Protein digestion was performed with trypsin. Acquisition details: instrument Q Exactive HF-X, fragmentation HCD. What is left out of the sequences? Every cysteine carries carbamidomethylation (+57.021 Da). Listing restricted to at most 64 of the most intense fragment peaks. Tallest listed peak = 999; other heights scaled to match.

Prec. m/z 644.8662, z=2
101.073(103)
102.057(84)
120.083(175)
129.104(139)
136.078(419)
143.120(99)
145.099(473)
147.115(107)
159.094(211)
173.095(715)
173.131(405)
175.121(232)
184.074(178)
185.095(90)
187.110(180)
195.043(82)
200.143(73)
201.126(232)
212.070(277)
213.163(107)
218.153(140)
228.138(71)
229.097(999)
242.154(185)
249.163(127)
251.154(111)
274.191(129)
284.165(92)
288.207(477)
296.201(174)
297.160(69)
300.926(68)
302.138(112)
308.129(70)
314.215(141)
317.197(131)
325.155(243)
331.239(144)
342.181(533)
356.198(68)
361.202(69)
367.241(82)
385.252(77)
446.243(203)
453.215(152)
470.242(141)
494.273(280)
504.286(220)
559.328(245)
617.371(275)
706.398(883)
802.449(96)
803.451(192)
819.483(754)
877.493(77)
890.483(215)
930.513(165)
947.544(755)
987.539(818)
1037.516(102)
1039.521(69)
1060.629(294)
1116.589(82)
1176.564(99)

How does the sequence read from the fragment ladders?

Precursor m/z 644.8662, charge 2+, neutral mass 1287.718 Da.

y ladder, starting at 19.018 for water plus a proton, read from the C-terminus:
y1 175.121: +156.103 = R
y3 317.197: +142.076 = maybe A + A
y4 446.243: +129.046 = E
y5 559.328: +113.085 = L/I
y6 706.398: +147.070 = F
y7 819.483: +113.085 = L/I
y8 947.544: +128.061 = Q
y9 1060.629: +113.085 = L/I
Whole peptide (MH+) minus the last y ion: 228.10 = maybe D + L/I, or E + V, or M + P, or N + N; order not shown

In the b series, reading runs from the N-terminus and begins at a proton (1.007):
b2 229.097: +228.090 = maybe M + P, or N + N; order not shown
b3 342.181: +113.084 = L/I
b4 470.242: +128.061 = Q

Combined: [gap 228.090]LQLFLE[gap 142.076]R. These steps give only the mass of each gap. L is written for L/I.

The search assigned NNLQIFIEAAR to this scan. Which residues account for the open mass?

228.090 = NN (calculated 228.086)
142.076 = AA (calculated 142.074)
The whole peptide comes to 1287.694 Da, against 1287.718 measured.

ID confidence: 99%
Fragment ions: 101.07 -> imm(Q), 102.06 -> imm(E), 120.08 -> imm(F), 175.12 -> y1, 200.14 -> int NL-CO, 212.07 -> b2-NH3, 228.14 -> int NL, 229.10 -> b2, 242.15 -> int LQ, 317.20 -> y3, 325.16 -> b3-NH3, 342.18 -> b3, 356.20 -> int NLQ, 446.24 -> y4, 453.22 -> b4-NH3, 470.24 -> b4, 559.33 -> y5, 706.40 -> y6, 802.45 -> y7-NH3, 819.48 -> y7, 930.51 -> y8-NH3, 947.54 -> y8, 1060.63 -> y9
Likely interfering peptide: TAEPSWLTDLR, 2+, precursor 644.84. Ions: 173.10 -> b2, 288.21 -> y2, 302.14 -> b3, 504.29 -> y4, 617.37 -> y5, 803.45 -> y6, 890.48 -> y7, 987.54 -> y8, 1116.59 -> y9